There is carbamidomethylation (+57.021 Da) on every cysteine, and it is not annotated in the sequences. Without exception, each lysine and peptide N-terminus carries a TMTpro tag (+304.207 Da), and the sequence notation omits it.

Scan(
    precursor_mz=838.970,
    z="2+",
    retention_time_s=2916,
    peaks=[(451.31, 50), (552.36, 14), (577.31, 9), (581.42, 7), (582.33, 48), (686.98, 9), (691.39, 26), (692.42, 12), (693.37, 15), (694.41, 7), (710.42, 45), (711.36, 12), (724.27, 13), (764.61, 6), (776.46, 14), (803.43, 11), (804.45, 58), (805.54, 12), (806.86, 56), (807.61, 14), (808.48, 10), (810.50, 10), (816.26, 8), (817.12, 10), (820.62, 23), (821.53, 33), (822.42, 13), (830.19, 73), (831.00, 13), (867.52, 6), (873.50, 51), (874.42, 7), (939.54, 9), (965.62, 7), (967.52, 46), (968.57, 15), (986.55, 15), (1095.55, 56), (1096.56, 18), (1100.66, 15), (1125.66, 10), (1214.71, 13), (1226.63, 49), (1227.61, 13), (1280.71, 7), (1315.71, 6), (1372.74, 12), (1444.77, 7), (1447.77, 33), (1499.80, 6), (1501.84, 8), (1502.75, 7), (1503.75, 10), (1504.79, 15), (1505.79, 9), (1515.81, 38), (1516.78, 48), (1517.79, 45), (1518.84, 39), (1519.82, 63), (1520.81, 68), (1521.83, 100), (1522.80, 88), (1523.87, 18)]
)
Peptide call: GTNNLYQMK
Estimated confidence: confident, 99%
Monoisotopic mass: 1675.9213 Da
Share of listed intensity explained: 43%
Bond coverage: 8 of 8
Observed mass: 1675.925 Da
Explained peaks: 451.31 [y1]; 577.31 [b3]; 582.33 [y2]; 691.39 [b4]; 693.37 [y3-NH3]; 694.41 [y3-NH3 M+1]; 710.42 [y3]; 711.36 [y3 M+1]; 776.46 [a5]; 804.45 [b5]; 805.54 [b5 M+1]; 830.19 [prec-H2O(2+)]; 873.50 [y4]; 874.42 [y4 M+1]; 939.54 [a6]; 967.52 [b6]; 968.57 [b6 M+1]; 986.55 [y5]; 1095.55 [b7]; 1096.56 [b7 M+1]; 1100.66 [y6]; 1214.71 [y7]; 1226.63 [b8]; 1227.61 [b8 M+1]; 1315.71 [y8]

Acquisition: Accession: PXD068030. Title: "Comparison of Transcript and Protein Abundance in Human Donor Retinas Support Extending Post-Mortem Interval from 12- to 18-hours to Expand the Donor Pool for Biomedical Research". The sample was obtained from Homo sapiens. The sample: material: retina (macular punch inferior to fovea); mixed in multiplex: post-mortem interval 12 h and 18 h, 7 donors; fraction: high pH fraction 30% acetonitrile. The digesting enzyme was trypsin. The peptide ions were fragmented by CID; the mass spectrometer was Orbitrap Eclipse. Fragments were measured at unit resolution, so match them within 0.5 m/z.